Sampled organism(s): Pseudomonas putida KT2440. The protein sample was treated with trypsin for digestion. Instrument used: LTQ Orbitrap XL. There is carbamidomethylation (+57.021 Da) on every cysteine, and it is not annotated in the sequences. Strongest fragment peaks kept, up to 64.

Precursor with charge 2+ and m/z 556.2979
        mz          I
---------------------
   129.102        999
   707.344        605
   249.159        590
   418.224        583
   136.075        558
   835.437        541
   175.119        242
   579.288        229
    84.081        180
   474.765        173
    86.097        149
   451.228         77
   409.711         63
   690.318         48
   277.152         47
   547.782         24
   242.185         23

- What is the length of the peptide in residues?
  It contains 8 residues.

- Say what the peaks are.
  y1 175.12
y3 451.23
y4 579.29
y5 707.34
y6 835.44
y6++ 418.22
y7++ 474.77
b2 277.15
y5-NH3 690.32
y6-NH3++ 409.71
a2 249.16
precursor-NH3++ 547.78
internal LK 242.19
imm. K-NH3 84.08
imm. L/I 86.10
imm. Y 136.08

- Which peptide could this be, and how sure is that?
  YLKQQFER
Match probability: 0.99
Other contenders: -

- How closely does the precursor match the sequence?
  The m/z calculates to 556.2984, so the error is -0.9 ppm.

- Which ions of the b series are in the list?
  b2.

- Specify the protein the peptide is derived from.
  ATP-dependent DEAD-box RNA helicase require for 50S ribosomal subunit biogenesis (srmB, Q88ED3), residues 361 to 368.